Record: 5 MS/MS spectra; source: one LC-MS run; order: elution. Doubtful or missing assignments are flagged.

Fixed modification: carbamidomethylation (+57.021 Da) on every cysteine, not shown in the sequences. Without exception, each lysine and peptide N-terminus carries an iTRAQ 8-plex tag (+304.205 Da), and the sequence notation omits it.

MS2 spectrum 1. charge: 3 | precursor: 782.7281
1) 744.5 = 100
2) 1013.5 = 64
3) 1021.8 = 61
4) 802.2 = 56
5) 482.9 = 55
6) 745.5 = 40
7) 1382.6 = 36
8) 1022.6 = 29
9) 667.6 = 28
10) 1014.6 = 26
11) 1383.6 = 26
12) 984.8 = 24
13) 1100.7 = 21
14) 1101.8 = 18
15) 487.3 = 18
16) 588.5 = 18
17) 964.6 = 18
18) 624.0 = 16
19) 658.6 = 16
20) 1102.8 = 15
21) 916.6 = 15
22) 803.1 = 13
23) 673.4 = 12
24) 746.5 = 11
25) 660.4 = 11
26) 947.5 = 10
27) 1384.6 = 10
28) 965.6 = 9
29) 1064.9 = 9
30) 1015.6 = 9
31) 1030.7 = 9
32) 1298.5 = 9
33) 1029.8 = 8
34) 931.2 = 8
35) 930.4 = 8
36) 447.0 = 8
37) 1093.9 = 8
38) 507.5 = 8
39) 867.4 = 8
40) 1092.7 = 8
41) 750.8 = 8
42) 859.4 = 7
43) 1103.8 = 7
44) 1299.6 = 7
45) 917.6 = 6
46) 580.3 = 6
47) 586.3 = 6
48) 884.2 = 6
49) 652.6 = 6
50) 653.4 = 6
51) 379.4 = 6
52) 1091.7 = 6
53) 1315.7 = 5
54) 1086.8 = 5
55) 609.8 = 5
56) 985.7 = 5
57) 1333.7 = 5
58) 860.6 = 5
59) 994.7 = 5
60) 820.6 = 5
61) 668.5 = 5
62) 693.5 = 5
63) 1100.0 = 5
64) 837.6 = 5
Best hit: GW[Dioxidation]LRDPNASPGDAGEQAIR [0.85]
Fragment annotation: 482.9 b5^2 | 487.3 y4 | 507.5 y10^2 | 580.3 b2 | 586.3 y12^2 | 588.5 b7^2 | 624.0 b8^2 | 658.6 b9-H2O^2 | 667.6 b9^2 | 673.4 y6 | 693.5 b3 | 744.5 y7 | 745.5 y7 iso1 | 802.2 b12^2 | 837.6 b13^2 | 859.4 y8 | 860.6 y8 iso1 | 884.2 y17^2 | 916.6 y9 | 917.6 y9 iso1 | 930.4 b15^2 | 947.5 b5-NH3 | 964.6 b5 | 965.6 b5 iso1 | 994.7 b16^2 | 1013.5 y10 | 1014.6 y10 iso1 | 1086.8 b18^2 | 1100.7 y11 | 1101.8 y11 iso1 | 1315.7 b9-H2O | 1333.7 b9 | 1382.6 y14 | 1383.6 y14 iso1

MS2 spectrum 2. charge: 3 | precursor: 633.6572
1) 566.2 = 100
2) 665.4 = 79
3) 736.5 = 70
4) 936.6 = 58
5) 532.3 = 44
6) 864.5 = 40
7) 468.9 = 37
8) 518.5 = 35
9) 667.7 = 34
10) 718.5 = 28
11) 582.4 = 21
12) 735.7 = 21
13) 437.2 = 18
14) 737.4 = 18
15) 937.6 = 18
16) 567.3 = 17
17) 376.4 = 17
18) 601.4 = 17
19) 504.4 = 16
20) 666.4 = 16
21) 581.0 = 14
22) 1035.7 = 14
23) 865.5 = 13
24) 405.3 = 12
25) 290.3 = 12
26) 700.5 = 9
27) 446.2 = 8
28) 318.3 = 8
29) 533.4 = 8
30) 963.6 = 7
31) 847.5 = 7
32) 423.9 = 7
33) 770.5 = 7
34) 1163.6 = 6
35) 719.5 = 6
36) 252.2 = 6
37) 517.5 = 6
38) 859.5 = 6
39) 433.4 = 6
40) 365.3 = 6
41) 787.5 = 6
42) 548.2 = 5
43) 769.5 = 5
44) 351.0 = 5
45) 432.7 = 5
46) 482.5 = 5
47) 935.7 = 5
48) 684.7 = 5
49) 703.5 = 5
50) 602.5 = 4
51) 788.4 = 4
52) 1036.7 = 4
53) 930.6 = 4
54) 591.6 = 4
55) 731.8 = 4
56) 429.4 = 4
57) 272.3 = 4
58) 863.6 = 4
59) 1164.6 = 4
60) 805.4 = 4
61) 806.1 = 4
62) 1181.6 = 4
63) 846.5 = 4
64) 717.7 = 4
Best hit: AGVSVW[Dioxidation]VQAVEM[Oxidation]DR [0.90]
Fragment annotation: 290.3 y2 | 376.4 b1 | 405.3 a2 | 432.7 y7^2 | 433.4 b2 | 437.2 y3 | 468.9 b6^2 | 482.5 y8^2 | 504.4 a3 | 518.5 b7^2 | 532.3 b3 | 533.4 b3 iso1 | 548.2 y4-H2O | 566.2 y4 | 567.3 y4 iso1 | 582.4 b8^2 or y9-H2O^2 | 601.4 b4-H2O | 602.5 b4-H2O iso1 | 665.4 y5 | 666.4 y5 iso1 | 667.7 b10^2 | 700.5 b5-H2O | 718.5 b5 | 719.5 b5 iso1 | 736.5 y6 | 737.4 y6 iso1 | 847.5 y7-NH3 | 864.5 y7 | 865.5 y7 iso1 | 936.6 b6 | 937.6 b6 iso1 | 963.6 y8 | 1035.7 b7 | 1036.7 b7 iso1 | 1181.6 y9

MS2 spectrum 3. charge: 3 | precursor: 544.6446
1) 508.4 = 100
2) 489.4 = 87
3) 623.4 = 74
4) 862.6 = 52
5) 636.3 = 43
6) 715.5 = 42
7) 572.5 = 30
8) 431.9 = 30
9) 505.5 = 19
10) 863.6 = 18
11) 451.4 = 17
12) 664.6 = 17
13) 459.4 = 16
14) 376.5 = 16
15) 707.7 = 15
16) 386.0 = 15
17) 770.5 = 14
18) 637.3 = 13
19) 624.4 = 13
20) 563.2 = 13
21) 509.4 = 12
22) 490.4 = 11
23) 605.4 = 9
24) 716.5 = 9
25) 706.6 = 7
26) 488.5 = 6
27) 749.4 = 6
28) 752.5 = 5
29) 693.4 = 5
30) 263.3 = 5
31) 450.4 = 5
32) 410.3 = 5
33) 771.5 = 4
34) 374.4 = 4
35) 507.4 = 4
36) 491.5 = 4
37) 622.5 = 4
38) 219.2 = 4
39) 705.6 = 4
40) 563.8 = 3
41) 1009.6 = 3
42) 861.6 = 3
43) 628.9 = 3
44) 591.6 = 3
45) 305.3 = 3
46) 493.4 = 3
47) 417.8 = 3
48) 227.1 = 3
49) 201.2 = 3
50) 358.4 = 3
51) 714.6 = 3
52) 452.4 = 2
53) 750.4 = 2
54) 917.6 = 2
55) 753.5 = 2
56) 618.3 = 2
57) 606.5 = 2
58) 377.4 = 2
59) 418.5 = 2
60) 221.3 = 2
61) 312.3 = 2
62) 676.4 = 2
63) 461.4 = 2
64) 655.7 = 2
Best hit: ALPEFFN[Deamidated]GK [0.99]
Fragment annotation: 358.4 b4^2 | 386.0 y4^2 | 431.9 b5^2 | 451.4 y1 | 452.4 y1 iso1 | 459.4 y5^2 | 461.4 a2 | 489.4 b2 | 505.5 b6^2 | 508.4 y2 | 509.4 y2 iso1 | 572.5 y7^2 | 605.4 y3-H2O | 623.4 y3 | 624.4 y3 iso1 | 628.9 y8^2 | 715.5 b4 | 716.5 b4 iso1 | 770.5 y4 | 771.5 y4 iso1 | 862.6 b5 | 863.6 b5 iso1 | 917.6 y5 | 1009.6 b6

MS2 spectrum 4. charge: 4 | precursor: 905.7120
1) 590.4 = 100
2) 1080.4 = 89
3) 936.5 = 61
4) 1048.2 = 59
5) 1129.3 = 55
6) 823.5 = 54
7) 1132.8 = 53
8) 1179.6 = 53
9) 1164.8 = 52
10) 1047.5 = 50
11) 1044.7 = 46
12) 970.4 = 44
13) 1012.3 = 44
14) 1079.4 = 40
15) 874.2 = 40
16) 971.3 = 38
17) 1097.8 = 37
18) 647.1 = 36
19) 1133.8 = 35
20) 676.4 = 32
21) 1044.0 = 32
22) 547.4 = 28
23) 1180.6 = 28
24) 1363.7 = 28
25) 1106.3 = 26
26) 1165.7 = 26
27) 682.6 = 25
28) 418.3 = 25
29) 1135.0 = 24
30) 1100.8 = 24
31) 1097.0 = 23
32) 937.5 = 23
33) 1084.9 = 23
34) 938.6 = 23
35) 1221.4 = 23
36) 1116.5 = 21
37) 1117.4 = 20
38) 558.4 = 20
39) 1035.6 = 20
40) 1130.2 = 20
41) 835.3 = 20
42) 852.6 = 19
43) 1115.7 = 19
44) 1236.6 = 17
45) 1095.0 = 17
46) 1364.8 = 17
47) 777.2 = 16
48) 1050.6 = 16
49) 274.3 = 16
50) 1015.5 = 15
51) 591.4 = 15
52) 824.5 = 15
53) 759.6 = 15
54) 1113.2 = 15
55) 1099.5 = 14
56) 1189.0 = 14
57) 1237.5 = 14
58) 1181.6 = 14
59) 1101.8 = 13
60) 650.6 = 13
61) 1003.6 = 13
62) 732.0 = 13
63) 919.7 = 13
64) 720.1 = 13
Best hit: LEEM[Oxidation]INELAVAMTAVKHEQEYM[Dioxidation]EVR [0.60]; or LEEM[Oxidation]INELAVAM[Dioxidation]TAVKHEQEYMEVR [0.20]
The doubt is over which residue is modified.
Fragment annotation (first sequence): 274.3 y2 | 418.3 b1 | 547.4 b2 | 558.4 y8^2 | 676.4 b3 | 682.6 b9^2 | 720.1 y15^3 | 732.0 b10^2 | 823.5 b4 | 824.5 b4 iso1 | 936.5 b5 | 937.5 b5 iso1 | 1044.0 y14^2 | 1050.6 b6 | 1079.4 y15^2 | 1116.5 b23^3 | 1129.3 y16^2 | 1164.8 y17^2 | 1179.6 b7 | 1180.6 b7 iso1 | 1221.4 y18^2 | 1363.7 b9 | 1364.8 b9 iso1

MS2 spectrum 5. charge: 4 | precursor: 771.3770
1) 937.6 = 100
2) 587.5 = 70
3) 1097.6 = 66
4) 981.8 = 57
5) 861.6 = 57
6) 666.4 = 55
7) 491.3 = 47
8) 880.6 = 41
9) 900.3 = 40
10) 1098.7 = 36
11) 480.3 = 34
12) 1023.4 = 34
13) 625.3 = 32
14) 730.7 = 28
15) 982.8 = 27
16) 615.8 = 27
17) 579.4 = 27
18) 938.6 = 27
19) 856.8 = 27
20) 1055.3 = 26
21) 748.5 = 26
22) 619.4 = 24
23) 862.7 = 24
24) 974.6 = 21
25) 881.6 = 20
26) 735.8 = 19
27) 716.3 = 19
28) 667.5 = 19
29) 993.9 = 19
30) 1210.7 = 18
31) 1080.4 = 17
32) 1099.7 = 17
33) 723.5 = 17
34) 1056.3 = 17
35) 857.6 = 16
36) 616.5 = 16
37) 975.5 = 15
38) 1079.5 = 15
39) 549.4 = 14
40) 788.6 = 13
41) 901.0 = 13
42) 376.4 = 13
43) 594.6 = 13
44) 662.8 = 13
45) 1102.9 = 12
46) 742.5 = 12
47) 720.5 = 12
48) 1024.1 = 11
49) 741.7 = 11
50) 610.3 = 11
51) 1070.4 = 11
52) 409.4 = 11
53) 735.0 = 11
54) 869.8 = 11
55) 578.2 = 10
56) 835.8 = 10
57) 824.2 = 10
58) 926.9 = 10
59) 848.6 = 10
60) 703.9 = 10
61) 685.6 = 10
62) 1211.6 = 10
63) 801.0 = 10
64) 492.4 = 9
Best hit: ADQELLM[Oxidation]YSHDNIICGITSVAFSR with a sodium ion in place of a proton (+21.982 Da) (unlocalised) [0.85]
Fragment annotation: 376.4 b1 | 409.4 y3 | 480.3 y4 | 491.3 b2 | 492.4 b2 iso1 | 549.4 y10^2 | 579.4 y5 | 619.4 b3 | 666.4 y6 | 667.5 y6 iso1 | 720.5 a4 | 748.5 b4 | 856.8 y15^2 | 861.6 b5 | 862.7 b5 iso1 | 880.6 y8 | 881.6 y8 iso1 | 900.3 y16^2 | 937.6 y9 | 938.6 y9 iso1 | 974.6 b6 | 975.5 b6 iso1 | 981.8 y17^2 | 993.9 b14^2 | 1055.3 y18^2 | 1097.6 y10 | 1098.7 y10 iso1 | 1210.7 y11 | 1211.6 y11 iso1

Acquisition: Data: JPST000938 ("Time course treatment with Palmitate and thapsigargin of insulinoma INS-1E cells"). The sample material stems from Rattus rattus. Conditions of this sample: material: INS-1E insulinoma cells; strain: INS-1E. Peptides were produced with trypsin as the protease. Data were collected with CID fragmentation on LTQ Orbitrap Velos. Fragment masses are of low resolution, good to about 0.5 m/z.